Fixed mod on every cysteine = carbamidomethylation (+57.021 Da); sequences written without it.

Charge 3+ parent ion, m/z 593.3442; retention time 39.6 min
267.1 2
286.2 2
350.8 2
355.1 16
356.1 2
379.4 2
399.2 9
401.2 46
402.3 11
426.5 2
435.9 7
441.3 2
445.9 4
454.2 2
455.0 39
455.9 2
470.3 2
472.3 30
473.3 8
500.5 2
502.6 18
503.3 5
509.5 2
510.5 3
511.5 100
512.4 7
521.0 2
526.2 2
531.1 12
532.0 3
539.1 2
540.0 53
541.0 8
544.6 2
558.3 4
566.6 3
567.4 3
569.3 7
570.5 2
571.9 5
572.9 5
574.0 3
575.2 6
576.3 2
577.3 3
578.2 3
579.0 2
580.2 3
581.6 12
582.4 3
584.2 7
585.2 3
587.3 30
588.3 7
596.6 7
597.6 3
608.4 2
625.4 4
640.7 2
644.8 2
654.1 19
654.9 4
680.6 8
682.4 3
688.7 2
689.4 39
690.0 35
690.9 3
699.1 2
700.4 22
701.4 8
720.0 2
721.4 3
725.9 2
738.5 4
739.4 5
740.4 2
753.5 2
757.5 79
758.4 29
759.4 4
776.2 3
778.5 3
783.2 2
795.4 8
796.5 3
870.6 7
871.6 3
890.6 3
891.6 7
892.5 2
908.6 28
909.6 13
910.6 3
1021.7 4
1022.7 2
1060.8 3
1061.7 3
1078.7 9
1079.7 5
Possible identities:
#1 QVLANVLGILGIDAPER	confident
Formula: C79H136N22O24 | Theoretical neutral mass: 1777.0098 Da | Precursor mass error: +0.6 ppm | From protein: Arginine--tRNA ligase (argS, A0ABT5USR9) | Species: Eubacterium limosum | Precursor neutral mass: 1777.011 Da
Fragment annotation: [(286.2, "y2-H2O"), (401.2, "y3"), (402.3, "y3 isotope"), (455.0, "b9++"), (472.3, "y4"), (473.3, "y4 isotope"), (502.6, "b10-H2O++"), (511.5, "b10++"), (531.1, "b11-H2O++"), (540.0, "b11++"), (587.3, "y5"), (588.3, "y5 isotope"), (625.4, "b6"), (654.1, "b13++"), (680.6, "b14-H2O++"), (689.4, "b14++"), (700.4, "y6"), (701.4, "y6 isotope"), (738.5, "b7"), (739.4, "y7-H2O"), (740.4, "y7-H2O isotope"), (757.5, "y7"), (758.4, "y7 isotope"), (795.4, "b8"), (796.5, "b8 isotope"), (890.6, "b9-H2O"), (908.6, "b9"), (909.6, "b9 isotope"), (1021.7, "b10"), (1022.7, "b10 isotope"), (1078.7, "b11"), (1079.7, "b11 isotope")]

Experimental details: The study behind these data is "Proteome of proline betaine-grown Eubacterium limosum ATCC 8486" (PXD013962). The biological source of the sample is Eubacterium limosum. The sample: strain: ATCC 8486; material: cells; medium: defined medium with 50 mM proline betaine; treatment: growth substrate proline betaine. Peptides were generated by digestion with trypsin. Instrument of acquisition: Orbitrap Fusion. Fragment m/z values are accurate only to about 0.5.